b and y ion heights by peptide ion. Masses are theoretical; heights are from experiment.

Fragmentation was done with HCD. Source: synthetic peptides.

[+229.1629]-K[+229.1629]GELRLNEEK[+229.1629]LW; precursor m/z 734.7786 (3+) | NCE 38
205.097 20 y1
294.218 7 b1 2+
318.181 5 y2
387.250 17 b3 2+
443.792 8 b4 2+
521.842 27 b5 2+
587.428 24 b1
635.406 14 b7 2+
644.450 6 b2
675.439 19 y3
699.927 15 b8 2+
715.422 100 y9 2+
764.448 21 b9 2+
773.492 50 b3
804.482 19 y4
808.454 6 y11 2+
1047.567 8 y6
1160.651 13 y7

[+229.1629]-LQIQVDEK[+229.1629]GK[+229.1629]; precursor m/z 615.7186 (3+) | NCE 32
343.254 25 b1
376.276 4 y1
395.781 17 y3 2+
433.297 12 y2
460.302 100 y4 2+
471.313 24 b2
517.816 10 y5 2+
567.350 8 y6 2+
584.397 13 b3
631.379 19 y7 2+
687.922 20 y8 2+
706.929 10 b8 2+
712.456 13 b4
735.440 3 b9 2+
751.951 33 y9 2+
790.555 3 y3
811.524 6 b5
919.598 4 y4
926.551 43 b6
1034.625 6 y5
1055.593 6 b7
1133.693 4 y6
1261.752 4 y7
1374.836 2 y8

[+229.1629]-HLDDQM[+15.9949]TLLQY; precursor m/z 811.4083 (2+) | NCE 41
182.081 12 y1
310.140 3 y2
367.229 44 b1
419.716 65 b5 2+
480.313 24 b2
493.234 24 b6 2+
543.758 3 b7 2+
595.340 43 b3
710.367 100 b4
838.426 61 b5
985.461 6 b6
1086.509 3 b7
1199.593 1 b8

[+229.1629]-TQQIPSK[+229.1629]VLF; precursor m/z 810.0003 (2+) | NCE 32
331.218 17 b1
459.276 19 b2
587.335 66 b3
621.385 41 b7 2+
670.919 60 b8 2+
700.419 75 b4
727.461 57 b9 2+
735.497 4 y4
797.472 2 b5
822.529 4 y5
884.504 3 b6
919.581 100 y6
1032.666 13 y7
1160.724 8 y8
1288.783 9 y9

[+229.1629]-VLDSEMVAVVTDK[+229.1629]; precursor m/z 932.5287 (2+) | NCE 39
329.239 57 b1
376.276 100 y1
442.323 19 b2
491.303 15 y2
557.350 57 b3
592.350 27 y3
644.382 9 b4
691.419 20 y4
773.424 28 b5
790.487 11 y5
861.524 16 y6
904.465 28 b6
960.593 6 y7
1003.533 19 b7
1074.570 21 b8
1091.633 4 y8
1173.639 10 b9
1220.676 1 y9
1272.707 4 b10
1307.708 6 y10
1422.735 2 y11
1488.782 1 b12
1535.819 2 y12

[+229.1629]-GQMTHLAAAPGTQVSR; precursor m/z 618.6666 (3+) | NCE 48
175.119 27 y1
262.151 8 y2
287.192 18 b1
324.177 10 y6 2+
361.219 6 y3
372.704 2 y7 2+
392.702 56 b5 2+
415.250 93 b2
449.244 10 b6 2+
484.763 6 b7 2+
489.278 4 y4
520.281 3 b8 2+
546.291 75 b3
590.326 4 y5
604.331 6 y12 2+
647.338 100 b4
744.400 24 y7
784.397 11 b5
815.437 6 y8
886.474 8 y9
897.481 1 b6
957.511 13 y10
1070.595 4 y11

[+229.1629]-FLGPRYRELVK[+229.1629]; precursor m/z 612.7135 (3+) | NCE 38
238.176 1 y2 2+
294.718 2 y3 2+
376.276 100 y1
377.239 32 b1
400.753 11 b5 2+
437.290 6 y5 2+
475.344 56 y2
490.323 23 b2
518.821 18 y6 2+
547.344 31 b3
560.335 30 b7 2+
588.428 35 y3
624.856 15 b8 2+
644.397 2 b4
673.909 15 y9 2+
681.398 5 b9 2+
717.471 24 y4
730.451 16 y10 2+
730.932 18 b10 2+

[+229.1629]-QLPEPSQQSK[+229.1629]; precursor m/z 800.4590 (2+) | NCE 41
358.229 100 b1
376.276 12 y1
452.258 3 y6 2+
463.308 15 y2
471.313 35 b2
568.366 2 b3
591.366 12 y3
697.408 11 b4
719.425 6 y4
806.457 5 y5
881.493 1 b6
903.510 37 y6
1009.552 1 b7
1032.552 3 y7
1129.605 17 y8
1242.689 3 y9